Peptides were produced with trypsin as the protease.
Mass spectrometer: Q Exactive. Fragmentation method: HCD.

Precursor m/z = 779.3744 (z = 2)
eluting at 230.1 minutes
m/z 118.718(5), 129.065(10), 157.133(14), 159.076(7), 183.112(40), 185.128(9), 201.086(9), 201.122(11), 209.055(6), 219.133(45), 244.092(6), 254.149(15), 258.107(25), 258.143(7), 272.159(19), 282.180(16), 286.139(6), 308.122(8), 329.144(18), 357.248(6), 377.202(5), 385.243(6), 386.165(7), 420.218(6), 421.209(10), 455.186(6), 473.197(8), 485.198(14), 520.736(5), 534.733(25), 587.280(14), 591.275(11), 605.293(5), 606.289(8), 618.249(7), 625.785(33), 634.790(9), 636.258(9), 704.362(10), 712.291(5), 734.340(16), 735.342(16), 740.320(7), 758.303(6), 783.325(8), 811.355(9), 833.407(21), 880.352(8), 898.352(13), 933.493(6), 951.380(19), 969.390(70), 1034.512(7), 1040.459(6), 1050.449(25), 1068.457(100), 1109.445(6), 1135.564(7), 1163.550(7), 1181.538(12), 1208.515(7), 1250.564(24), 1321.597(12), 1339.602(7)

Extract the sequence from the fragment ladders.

Precursor record: m/z 779.3744 | charge 2+ | neutral mass 1556.734 Da.

b ions, from the N-terminus, starting at a proton (1.007):
b 129.065: +128.058 = possibly Q, or A + G (order not shown)
b 258.107: +129.042 = E
b 329.144: +71.037 = A
b 386.165: +57.021 = G
b 473.197: +87.032 = S
b 636.258: +163.061 = Y
b 783.325: +147.067 = F
b 898.352: +115.027 = D
b 969.390: +71.038 = A
b 1068.457: +99.067 = V
b 1181.538: +113.081 = L/I
b 1339.602: +158.064 = possibly A + S, or G + T (order not shown)
Whole peptide (MH+, less water) minus the last b ion: 200.13 = possibly L/I + S, or T + V (order not shown)

Combined: {128.058}EAGSYFDAVL{158.064}{200.13}. These steps give only the mass of each gap. L is written for L/I.

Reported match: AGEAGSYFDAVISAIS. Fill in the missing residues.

128.058 = AG (calculated 128.059)
158.064 = SA (calculated 158.069)
200.13 = IS (calculated 200.116)
The whole peptide comes to 1556.736 Da, against 1556.734 measured.

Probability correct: 99%
Assigned peaks:
- 129.065: b2
- 157.133: int. AI-CO
- 159.076: int. SA
- 185.128: int. AI
- 201.086: int. EA
- 201.122: y2-H2O
- 219.133: y2
- 258.107: b3
- 272.159: y3-H2O
- 286.139: int. DAV
- 308.122: int. GSY
- 329.144: b4
- 377.202: y4
- 385.243: int. ISAI
- 386.165: b5
- 455.186: b6-H2O
- 473.197: b6
- 618.249: b7-H2O
- 636.258: b7
- 783.325: b8
- 898.352: b9
- 951.380: b10-H2O
- 969.390: b10
- 1040.459: a11
- 1050.449: b11-H2O
- 1068.457: b11
- 1181.538: b12
- 1250.564: b13-H2O
- 1321.597: b14-H2O
- 1339.602: b14